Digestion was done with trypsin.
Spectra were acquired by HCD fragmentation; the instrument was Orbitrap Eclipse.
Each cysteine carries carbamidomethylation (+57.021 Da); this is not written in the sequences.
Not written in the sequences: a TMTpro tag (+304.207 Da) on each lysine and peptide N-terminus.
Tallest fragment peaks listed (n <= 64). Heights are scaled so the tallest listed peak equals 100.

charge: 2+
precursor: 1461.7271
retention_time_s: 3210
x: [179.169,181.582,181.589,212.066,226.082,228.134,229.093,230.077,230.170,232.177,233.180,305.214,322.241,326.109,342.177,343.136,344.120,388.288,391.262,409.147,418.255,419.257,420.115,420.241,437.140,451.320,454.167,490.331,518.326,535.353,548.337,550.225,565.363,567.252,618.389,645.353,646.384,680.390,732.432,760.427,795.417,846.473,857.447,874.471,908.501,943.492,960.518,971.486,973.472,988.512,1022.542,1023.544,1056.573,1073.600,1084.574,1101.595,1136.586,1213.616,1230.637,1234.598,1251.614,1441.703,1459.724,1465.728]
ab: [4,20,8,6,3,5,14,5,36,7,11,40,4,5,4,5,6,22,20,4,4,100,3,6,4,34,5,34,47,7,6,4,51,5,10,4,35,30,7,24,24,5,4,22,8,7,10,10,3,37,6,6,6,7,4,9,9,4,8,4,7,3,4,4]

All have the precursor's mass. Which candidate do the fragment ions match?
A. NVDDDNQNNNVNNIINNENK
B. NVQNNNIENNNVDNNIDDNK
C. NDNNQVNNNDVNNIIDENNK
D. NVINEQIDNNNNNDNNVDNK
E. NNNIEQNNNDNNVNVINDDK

Selected: B, NVQNNNIENNNVDNNIDDNK. A count of matched b and y ions gives 5 for A, 16 for B, 3 for C, 5 for D and 5 for E.

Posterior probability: 0.99
Matched peaks: 228.134 (int(VQ)) | 229.093 (int(NN)) | 230.077 (int(DN)) | 305.214 (tag ion) | 342.177 (int(VQN)) | 343.136 (int(NNN)) | 344.120 (int(DNN)) | 391.262 (a1) | 419.257 (b1) | 451.320 (y1) | 490.331 (a2) | 518.326 (b2) | 548.337 (y2-NH3) | 565.363 (y2) | 618.389 (a3) | 646.384 (b3) | 680.390 (y3) | 732.432 (a4) | 760.427 (b4) | 795.417 (y4) | 846.473 (a5) | 857.447 (b5-NH3) | 874.471 (b5) | 908.501 (y5) | 960.518 (a6) | 971.486 (b6-NH3) | 988.512 (b6) | 1022.542 (y6) | 1023.544 (y6 isotope) | 1073.600 (a7) | 1084.574 (b7-NH3) | 1101.595 (b7) | 1136.586 (y7) | 1213.616 (b8-NH3) | 1230.637 (b8) | 1234.598 (y8-NH3) | 1251.614 (y8) | 1441.703 (b10-NH3)